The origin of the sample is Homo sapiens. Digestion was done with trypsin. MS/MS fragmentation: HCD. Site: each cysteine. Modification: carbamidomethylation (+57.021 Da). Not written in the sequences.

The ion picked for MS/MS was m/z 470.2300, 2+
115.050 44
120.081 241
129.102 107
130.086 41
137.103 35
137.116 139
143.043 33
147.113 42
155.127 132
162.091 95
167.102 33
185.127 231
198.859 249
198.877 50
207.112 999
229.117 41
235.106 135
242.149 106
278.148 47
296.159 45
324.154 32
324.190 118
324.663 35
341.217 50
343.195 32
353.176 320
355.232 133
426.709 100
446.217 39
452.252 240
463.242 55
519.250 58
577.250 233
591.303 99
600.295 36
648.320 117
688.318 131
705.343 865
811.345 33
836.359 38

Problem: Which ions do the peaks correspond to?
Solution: 147.113 y1 +K, 463.242 y3 +CR, 591.303 y4 +Q, 648.320 y5 +G, 324.663 y5^2, 705.343 y6 +G, 353.176 y6^2, 426.709 y7^2 +F, 235.106 b2 +SF, 129.102 y1-18, 130.086 y1-17, 446.217 y3-17, 688.318 y6-17, 207.112 a2, 115.050 internal-GG, 120.081 Imm-F

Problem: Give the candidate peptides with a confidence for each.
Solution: SFGGQCRK
Estimated confidence: 90%

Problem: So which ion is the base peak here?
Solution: The signal at m/z 207.112 is annotated a2: the first 2 residues (SF), charge 1+, minus CO.

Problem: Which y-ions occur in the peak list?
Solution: y1, y3, y4, y5, y6 and y7.